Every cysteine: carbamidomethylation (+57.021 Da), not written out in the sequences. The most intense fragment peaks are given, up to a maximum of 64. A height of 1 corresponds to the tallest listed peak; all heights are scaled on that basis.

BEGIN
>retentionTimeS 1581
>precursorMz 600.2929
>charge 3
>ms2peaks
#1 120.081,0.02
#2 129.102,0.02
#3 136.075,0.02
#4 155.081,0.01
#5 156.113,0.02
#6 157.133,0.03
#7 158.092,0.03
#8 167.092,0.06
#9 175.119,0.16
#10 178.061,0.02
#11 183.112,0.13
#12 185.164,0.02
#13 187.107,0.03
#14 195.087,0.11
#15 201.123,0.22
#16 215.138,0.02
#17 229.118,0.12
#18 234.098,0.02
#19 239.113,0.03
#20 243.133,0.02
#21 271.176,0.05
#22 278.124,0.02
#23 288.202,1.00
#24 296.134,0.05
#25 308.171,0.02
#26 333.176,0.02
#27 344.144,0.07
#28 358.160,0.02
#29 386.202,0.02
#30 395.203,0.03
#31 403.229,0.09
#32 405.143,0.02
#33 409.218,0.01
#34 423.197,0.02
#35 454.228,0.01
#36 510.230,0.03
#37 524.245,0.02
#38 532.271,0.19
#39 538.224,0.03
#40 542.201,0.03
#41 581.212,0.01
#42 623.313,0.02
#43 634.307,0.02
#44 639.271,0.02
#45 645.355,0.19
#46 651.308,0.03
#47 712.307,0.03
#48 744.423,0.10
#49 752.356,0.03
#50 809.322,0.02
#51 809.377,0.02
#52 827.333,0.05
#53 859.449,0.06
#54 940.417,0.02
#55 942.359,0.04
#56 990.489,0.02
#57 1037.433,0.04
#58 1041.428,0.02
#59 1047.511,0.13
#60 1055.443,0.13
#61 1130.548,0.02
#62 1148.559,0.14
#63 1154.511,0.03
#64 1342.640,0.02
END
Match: LDDIGHTGMDVIEDIR (prob. 0.99)
Theoretical neutral mass: 1797.8567 Da
Mass error: +0.1 ppm
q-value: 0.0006
Protein: Probable transaldolase (fsaA, Q1Q794)
Location: 133-148
Precursor neutral mass: 1797.857 Da
Order not shown by the fragments: L1-D2, G5-H6
Ions assigned: 158.092 = y1-NH3, 167.092 = GH-CO internal, 175.119 = y1, 195.087 = GH internal, 201.123 = a2, 215.138 = IE-CO internal, 229.118 = b2, 239.113 = HT internal, 243.133 = IE internal, 271.176 = y2-NH3, 278.124 = GHT-H2O internal, 288.202 = y2, 296.134 = GHT internal, 308.171 = IGH internal, 344.144 = b3, 358.160 = IED internal, 386.202 = y3-NH3, 403.229 = y3, 405.143 = TGMD internal, 409.218 = IGHT internal, 423.197 = DIGH internal, 532.271 = y4, 623.313 = a6, 634.307 = b12++, 645.355 = y5, 651.308 = b6, 744.423 = y6, 752.356 = b7, 809.377 = b8, 859.449 = y7, 940.417 = b9, 990.489 = y8, 1037.433 = b10-H2O, 1047.511 = y9, 1055.443 = b10, 1130.548 = y10-H2O, 1148.559 = y10, 1154.511 = b11, 1342.640 = y12

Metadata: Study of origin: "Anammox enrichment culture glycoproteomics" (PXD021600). Organisms in this study: Candidatus Kuenenia stuttgartensis and Candidatus Brocadia sapporoensis. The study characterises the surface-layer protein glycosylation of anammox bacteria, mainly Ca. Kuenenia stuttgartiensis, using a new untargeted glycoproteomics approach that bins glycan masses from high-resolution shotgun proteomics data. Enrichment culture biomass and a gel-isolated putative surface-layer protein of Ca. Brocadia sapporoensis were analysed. Sample conditions: material: enrichment culture biomass. Peptides were produced with trypsin as the protease. The instrument was Q Exactive, and the fragmentation method was HCD.